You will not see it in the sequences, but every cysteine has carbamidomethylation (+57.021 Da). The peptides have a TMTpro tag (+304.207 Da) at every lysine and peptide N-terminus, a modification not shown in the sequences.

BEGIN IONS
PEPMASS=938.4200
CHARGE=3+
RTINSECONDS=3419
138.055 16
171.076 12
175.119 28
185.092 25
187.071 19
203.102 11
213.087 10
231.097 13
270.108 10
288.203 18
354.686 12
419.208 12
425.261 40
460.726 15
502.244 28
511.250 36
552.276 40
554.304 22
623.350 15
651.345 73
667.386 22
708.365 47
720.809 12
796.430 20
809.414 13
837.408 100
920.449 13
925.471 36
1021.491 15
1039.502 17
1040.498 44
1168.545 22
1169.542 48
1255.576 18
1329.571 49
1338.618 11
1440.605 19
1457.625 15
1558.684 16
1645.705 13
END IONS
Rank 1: SCVGETTESTQCEDEELEHLR
Probability correct: 99%
Other possibilities: -
Calculated monoisotopic mass: 2812.2452 Da; Precursor error: -2.5 ppm; Explained intensity: 86%; Species: Homo sapiens; Precursor neutral mass: 2812.238 Da; Order not fixed by the main ion series: S1-C2
Assigned peaks:
  837.41 b5
  651.35 b3
  1329.57 y10
  1169.54 y9
  708.37 b4
  1040.50 y8
  552.28 b2
  425.26 y3
  925.47 y7
  175.12 y1
  185.09 int TT-H2O
  554.30 y4
  1168.55 b8
  667.39 y5
  796.43 y6
  187.07 int GE
  1440.61 y11-NH3
  1255.58 b9
  288.20 y2
  1039.50 b7
  1558.68 y12
  623.35 a3
  1457.63 y11
  1021.49 b7-H2O
  920.45 b6-H2O
  231.10 int ET
  809.41 a5
  1645.71 y13
  720.81 y11-NH3++
  203.10 int TT
  1338.62 b10-H2O
  213.09 int ET-H2O

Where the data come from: This sample is of Homo sapiens origin. Digestion of the proteins employed trypsin. The spectra come from Orbitrap Exploris 480, and fragmentation was by HCD.